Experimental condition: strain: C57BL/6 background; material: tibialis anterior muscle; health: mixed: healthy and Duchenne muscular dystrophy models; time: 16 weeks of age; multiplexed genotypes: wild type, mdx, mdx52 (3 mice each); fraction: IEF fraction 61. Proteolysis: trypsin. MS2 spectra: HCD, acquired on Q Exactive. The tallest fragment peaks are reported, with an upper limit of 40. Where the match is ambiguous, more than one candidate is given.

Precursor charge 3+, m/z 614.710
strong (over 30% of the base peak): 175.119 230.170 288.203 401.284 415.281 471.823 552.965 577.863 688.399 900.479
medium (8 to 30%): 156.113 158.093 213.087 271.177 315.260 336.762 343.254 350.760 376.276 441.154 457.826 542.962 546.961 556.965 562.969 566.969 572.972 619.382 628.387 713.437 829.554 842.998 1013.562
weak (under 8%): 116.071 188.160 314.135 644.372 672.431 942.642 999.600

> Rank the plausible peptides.
(tmt)-LK(tmt)ELPDTLGELR
Assignment confidence: confident

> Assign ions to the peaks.
y1 = 175.119, y2 = 288.203, y6 = 688.399, y8 = 900.479, y9 = 1013.562, b1 = 343.254, b2++ = 350.760, b3 = 829.554, b3++ = 415.281, b4 = 942.642, b4++ = 471.823, b6++ = 577.863, b7++ = 628.387, b9++ = 713.437, y1-NH3 = 158.093, y2-NH3 = 271.177, b7-H2O++ = 619.382, a1 = 315.260, internal-PD = 213.087, internal-PDT = 314.135, cleaved tag = 230.170

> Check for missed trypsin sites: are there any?
Number missed: 1, directly after K2.

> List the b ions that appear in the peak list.
b1, b2, b3, b4, b6, b7 and b9.

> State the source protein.
E3 ubiquitin-protein ligase LRSAM1 (Lrsam1, Q80ZI6), residues 139 to 150.